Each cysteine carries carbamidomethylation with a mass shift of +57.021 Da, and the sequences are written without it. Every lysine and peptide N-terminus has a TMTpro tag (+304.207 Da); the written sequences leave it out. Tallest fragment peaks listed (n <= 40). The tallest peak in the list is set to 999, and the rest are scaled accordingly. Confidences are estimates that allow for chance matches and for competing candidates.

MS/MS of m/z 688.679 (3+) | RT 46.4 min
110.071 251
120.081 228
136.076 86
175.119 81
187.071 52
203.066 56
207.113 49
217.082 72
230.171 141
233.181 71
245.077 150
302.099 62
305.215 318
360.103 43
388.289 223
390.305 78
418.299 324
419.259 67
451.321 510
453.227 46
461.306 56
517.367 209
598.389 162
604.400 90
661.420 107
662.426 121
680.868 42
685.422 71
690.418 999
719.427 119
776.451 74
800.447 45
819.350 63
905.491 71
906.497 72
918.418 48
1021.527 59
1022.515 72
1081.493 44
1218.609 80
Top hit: IVSDGEDEDDSFK - 99%
Mods: only the fixed ones
Elemental formula: C76[13C]14H140N16[15N]4O34
Calculated monoisotopic mass: 2063.0192 Da
Share of listed intensity explained: 45%
Annotated peaks: 451.321: y1, 598.389: y2, 685.422: y3, 800.447: y4, 418.299: b1, 517.367: b2, 604.400: b3, 719.427: b4, 776.451: b5, 905.491: b6, 390.305: a1, 302.099: int DGE, 360.103: int DED, 120.081: Imm-F, 305.215: whole tag, 906.497: b6+i

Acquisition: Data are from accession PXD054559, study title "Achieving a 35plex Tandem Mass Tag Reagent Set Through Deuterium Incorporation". Organism: Homo sapiens. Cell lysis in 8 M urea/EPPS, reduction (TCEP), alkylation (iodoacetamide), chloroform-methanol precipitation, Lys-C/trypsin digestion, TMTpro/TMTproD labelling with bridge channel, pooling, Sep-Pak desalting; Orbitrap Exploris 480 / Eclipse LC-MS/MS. Sample details: material: cells. Protein digestion was performed with trypsin. Fragmentation was carried out by HCD.